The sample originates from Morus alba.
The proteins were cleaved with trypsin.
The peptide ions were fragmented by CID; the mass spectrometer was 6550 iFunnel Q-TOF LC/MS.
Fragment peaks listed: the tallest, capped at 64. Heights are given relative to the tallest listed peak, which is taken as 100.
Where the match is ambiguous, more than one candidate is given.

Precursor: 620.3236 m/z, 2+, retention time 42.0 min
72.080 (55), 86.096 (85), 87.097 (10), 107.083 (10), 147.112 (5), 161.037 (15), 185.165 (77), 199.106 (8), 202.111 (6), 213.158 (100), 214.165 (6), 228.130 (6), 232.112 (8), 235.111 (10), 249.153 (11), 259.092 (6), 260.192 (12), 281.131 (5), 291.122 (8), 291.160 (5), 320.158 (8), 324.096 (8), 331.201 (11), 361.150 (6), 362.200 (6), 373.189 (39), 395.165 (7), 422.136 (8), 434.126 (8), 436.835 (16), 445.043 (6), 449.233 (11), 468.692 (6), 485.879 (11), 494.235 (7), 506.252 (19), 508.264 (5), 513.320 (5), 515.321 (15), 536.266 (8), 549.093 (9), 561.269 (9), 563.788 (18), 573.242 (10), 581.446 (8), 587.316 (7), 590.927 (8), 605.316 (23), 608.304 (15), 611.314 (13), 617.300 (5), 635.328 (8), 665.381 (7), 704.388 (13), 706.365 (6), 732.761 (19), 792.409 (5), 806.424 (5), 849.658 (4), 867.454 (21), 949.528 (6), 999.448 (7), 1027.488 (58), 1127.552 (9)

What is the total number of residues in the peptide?
13 amino acid residues.

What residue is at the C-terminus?
Lysine (K).

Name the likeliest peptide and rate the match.
LVGCYVVGSAGSK (very strong)

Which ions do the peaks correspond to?
imm. V = 72.080, imm. L/I = 86.096, imm. L/I+i = 87.097, y1 = 147.112, internal GC = 161.037, a2 = 185.165, b2 = 213.158, y3 = 291.160, y4 = 362.200, b4 = 373.189, y5 = 449.233, y6 = 506.252, y12²⁺ = 563.788, y7-H2O = 587.316, y7 = 605.316, precursor-H2O²⁺ = 611.314, b6-H2O = 617.300, b6 = 635.328, y8 = 704.388, y9 = 867.454, y11 = 1027.488

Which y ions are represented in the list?
y1, y3, y4, y5, y6, y7, y8, y9, y11 and y12.

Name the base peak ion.
m/z 213.158 represents b2, namely the first 2 residues (LV), charge 1+.